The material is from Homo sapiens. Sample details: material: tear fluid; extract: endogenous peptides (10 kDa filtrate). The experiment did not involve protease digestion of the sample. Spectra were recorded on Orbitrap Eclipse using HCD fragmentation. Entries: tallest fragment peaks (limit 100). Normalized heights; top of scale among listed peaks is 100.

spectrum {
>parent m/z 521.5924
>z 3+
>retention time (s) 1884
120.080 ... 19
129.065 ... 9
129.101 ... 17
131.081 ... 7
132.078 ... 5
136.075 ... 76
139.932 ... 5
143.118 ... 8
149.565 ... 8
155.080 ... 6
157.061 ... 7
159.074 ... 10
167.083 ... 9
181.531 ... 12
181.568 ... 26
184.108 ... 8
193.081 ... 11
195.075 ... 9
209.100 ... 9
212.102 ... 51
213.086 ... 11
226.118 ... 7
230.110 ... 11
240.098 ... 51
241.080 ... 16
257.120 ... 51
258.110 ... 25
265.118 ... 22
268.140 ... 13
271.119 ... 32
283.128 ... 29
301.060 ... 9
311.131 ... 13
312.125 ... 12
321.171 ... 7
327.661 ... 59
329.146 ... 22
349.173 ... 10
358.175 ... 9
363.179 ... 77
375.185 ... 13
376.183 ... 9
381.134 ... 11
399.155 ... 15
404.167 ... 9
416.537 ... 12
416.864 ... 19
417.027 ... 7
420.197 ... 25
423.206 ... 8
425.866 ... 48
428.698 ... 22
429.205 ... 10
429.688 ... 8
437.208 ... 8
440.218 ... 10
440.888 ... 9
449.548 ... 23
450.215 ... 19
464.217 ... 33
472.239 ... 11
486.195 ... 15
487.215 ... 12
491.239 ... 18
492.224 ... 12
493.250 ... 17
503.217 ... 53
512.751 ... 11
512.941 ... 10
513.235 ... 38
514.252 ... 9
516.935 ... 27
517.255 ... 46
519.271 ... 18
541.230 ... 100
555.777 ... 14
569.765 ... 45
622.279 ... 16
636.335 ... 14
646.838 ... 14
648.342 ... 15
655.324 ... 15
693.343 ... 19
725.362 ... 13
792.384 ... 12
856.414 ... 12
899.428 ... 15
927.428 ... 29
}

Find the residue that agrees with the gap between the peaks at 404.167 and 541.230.
That is a gap of 137.063, so it matches histidine (H) (residue mass 137.059).

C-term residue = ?
Valine, symbol V.

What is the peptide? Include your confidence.
- RSC[+57.0215]HLAMAPNHAVV (99%)

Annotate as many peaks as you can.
[(271.12, "b4^2"), (327.66, "b5^2"), (363.18, "b6^2"), (404.17, "b3"), (420.20, "int APNH"), (428.70, "b7^2"), (464.22, "b8^2"), (513.24, "a4"), (519.27, "int PNHAV"), (541.23, "b4"), (569.77, "b10^2"), (899.43, "a8"), (927.43, "b8")]

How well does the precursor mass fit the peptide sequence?
The computed m/z is 521.5941; the error is therefore -3.3 ppm.

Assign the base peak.
The ion at m/z 541.230 is b4, corresponding to the first 4 residues (RSCH), charge 1+.